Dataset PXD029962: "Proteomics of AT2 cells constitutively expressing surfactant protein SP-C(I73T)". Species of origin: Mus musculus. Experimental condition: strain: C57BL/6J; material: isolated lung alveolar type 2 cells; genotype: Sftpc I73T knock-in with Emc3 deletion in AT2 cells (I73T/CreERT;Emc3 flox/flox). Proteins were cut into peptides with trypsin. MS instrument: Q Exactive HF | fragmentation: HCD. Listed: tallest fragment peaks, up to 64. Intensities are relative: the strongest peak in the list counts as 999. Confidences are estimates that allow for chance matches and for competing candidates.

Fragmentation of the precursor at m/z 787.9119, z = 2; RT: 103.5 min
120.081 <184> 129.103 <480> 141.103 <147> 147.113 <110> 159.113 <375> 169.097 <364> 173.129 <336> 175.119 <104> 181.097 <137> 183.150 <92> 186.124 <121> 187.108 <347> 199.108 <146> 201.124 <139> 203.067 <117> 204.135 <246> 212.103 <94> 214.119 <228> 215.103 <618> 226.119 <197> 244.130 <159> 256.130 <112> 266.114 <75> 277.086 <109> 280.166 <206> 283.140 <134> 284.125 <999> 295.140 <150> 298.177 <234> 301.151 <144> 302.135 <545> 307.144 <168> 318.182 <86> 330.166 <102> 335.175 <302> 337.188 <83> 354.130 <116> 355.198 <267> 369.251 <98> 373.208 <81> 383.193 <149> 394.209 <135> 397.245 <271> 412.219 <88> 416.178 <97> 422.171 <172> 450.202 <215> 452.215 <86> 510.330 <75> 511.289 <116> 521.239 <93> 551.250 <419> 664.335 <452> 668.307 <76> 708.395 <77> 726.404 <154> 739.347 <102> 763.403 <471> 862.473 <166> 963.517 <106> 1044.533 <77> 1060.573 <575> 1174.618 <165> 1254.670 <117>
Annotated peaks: 147.113 -> y1, 204.135 -> y2, 335.175 -> y3, 450.202 -> y4, 551.250 -> y5, 664.335 -> y6, 763.403 -> y7, 862.473 -> y8, 963.517 -> y9, 1060.573 -> y10, 1174.618 -> y11, 215.103 -> b2, 302.135 -> b3, 129.103 -> y1-18, 186.124 -> y2-18, 284.125 -> b3-18, 383.193 -> b4-18, 187.108 -> a2, 173.129 -> internal TV-28, 181.097 -> internal PT-18, 199.108 -> internal PT, 201.124 -> internal TV, 203.067 -> internal N(deam)S, 212.103 -> internal NP, 214.119 -> internal VN, 280.166 -> internal PTV-18, 283.140 -> internal SVN-18, 298.177 -> internal PTV, 301.151 -> internal SVN, 330.166 -> internal LTD, 397.245 -> internal PTVV, 412.219 -> internal VNPT, 416.178 -> internal N(deam)SVN, 510.330 -> internal PTVVL
Proposed peptide: VN(deam)SVNPTVVLTDMGK - near certain
Mods: deamidation on N2
Chemical formula: C67H115N17O24S
Calculated mass: 1573.8022 Da
Precursor error: +4.5 ppm
Bonds covered: 13 of 14
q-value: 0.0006
Species: Mus musculus
Precursor neutral mass: 1573.809 Da